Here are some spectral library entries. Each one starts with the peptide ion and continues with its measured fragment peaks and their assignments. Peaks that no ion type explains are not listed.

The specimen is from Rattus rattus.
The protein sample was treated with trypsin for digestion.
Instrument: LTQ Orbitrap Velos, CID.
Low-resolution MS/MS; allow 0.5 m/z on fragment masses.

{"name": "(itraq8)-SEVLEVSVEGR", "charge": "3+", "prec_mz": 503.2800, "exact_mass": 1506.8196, "productMz": [232.22,323.91,361.32,362.33,367.43,388.43,431.96,444.95,460.34,461.33,472.46,515.94,521.32,524.97,547.32,548.32,565.49,574.46,620.43,621.46,639.06,646.43,647.40,733.53,734.52,775.47,776.54,862.56,863.56,961.65,1030.64], "abundance": [17.1,11.7,56.8,7.1,20.3,4.9,59.3,10.4,51.3,8.5,4.8,21.8,9.8,54.9,100.0,20.9,71.5,14.7,43.8,8.3,24.1,38.2,10.1,20.6,4.3,18.2,4.8,62.7,16.6,6.0,8.3], "label": ["y2","y6²⁺","y3","y3 13C","b4²⁺","y7²⁺","b5²⁺","y8²⁺","y4","y4 13C","b6-H2O²⁺","b7-H2O²⁺","b2","b7²⁺","y5","y5 13C","b8-H2O²⁺","b8²⁺","b3","b3 13C","b9²⁺","y6","y6 13C","b4","b4 13C","y7","y7 13C","b5","b5 13C","b6","b7-H2O"]}
Conf.: high, 99%

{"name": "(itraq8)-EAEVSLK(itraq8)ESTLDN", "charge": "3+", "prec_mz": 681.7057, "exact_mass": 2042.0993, "productMz": [248.07,361.21,434.30,458.37,462.34,505.26,549.32,550.16,555.85,634.37,733.47,748.12,791.68,802.47,833.20,842.15,889.80,898.77,933.53,956.28], "abundance": [11.0,9.6,5.9,4.8,7.3,4.3,18.5,7.8,11.4,12.4,17.5,93.2,47.2,6.2,36.1,60.4,17.1,100.0,10.3,52.8], "label": ["y2","y3","b1","b6-H2O²⁺","y4","b2","y5","y5 13C","y7²⁺","b3","b4","b8²⁺","b9²⁺","b5-H2O","b10-H2O²⁺","b10²⁺","b11-H2O²⁺","b11²⁺","b6","b12²⁺"]}
Conf.: high, 99%

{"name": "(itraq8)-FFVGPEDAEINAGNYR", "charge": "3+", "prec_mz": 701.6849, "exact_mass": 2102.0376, "productMz": [338.38,452.43,509.34,510.35,580.47,581.42,584.36,599.45,600.42,648.89,670.61,677.45,705.64,755.62,762.80,790.53,798.05,807.53,808.56,826.69,883.81,936.61,1296.66,1297.63], "abundance": [14.7,59.3,91.3,18.5,68.6,16.2,21.3,63.8,11.9,33.0,12.6,28.0,15.2,25.9,12.9,12.5,100.0,45.1,17.3,20.2,11.8,18.0,25.8,13.2], "label": ["y2","b1 or y3","y4","y4 13C","y5","y5 13C","b8²⁺","b2","b2 13C","b9²⁺","a3","y6-NH3","b10²⁺","b4","b11²⁺","y7-NH3","b12²⁺","y7","y7 13C","y15²⁺ or b13²⁺","b14²⁺","y8","b9","b9 13C"]}
Conf.: high, 99%